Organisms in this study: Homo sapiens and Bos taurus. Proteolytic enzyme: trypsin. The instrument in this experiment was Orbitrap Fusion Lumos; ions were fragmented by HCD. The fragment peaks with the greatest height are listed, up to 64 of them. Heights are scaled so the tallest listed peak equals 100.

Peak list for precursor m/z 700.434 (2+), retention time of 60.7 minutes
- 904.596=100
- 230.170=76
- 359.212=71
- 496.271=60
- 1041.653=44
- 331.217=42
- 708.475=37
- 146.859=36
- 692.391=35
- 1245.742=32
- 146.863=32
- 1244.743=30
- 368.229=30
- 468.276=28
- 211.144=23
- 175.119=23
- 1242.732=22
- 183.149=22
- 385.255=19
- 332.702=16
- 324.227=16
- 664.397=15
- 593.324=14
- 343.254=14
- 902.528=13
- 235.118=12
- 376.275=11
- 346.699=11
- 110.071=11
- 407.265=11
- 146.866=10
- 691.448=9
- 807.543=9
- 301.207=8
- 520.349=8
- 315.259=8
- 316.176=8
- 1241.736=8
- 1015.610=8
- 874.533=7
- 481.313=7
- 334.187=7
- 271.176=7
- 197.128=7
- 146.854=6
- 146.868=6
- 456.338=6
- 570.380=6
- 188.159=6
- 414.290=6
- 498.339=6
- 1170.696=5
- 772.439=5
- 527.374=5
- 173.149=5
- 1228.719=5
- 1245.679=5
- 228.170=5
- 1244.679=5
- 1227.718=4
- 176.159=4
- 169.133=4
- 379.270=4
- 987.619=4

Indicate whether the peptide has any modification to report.
Yes, list a TMT 6/10/11-plex tag on the N-terminus.

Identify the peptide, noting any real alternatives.
[TMT6plex]-EHPVPLLPIR
P(correct): 99%

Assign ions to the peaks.
ion	m/z
y1 +R	175.119
y3 +PI	385.255
y4 +L	498.339
y6 +PL	708.475
y7 +V	807.543
y8 +P	904.596
y9 +H	1041.653
b1 +[TMT6plex]-E	359.212
b2 +H	496.271
b3 +P	593.324
b4 +V	692.391
b6 +PL	902.528
b7 +L	1015.610
y2-NH3	271.176
y3-NH3	368.229
y4-NH3	481.313
a1	331.217
a2	468.276
a4	664.397
a6	874.533
a7	987.619
int PV-CO	169.133
int PL-CO	183.149
int PV	197.128
int PL	211.144
int HP	235.118
int PLL	324.227
int HPV	334.187
int PVPL	407.265
int PVPLL	520.349
H immonium	110.071
whole tag	230.170

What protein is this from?
Hematopoietic lineage cell-specific protein (HCLS1, P14317, Homo sapiens), residues 322 to 331.

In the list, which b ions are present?
b1, b2, b3, b4, b6 and b7.

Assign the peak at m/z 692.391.
m/z 692.391 = b4; the first 4 residues (EHPV), charge 1+.

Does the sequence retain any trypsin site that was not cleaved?
None were missed.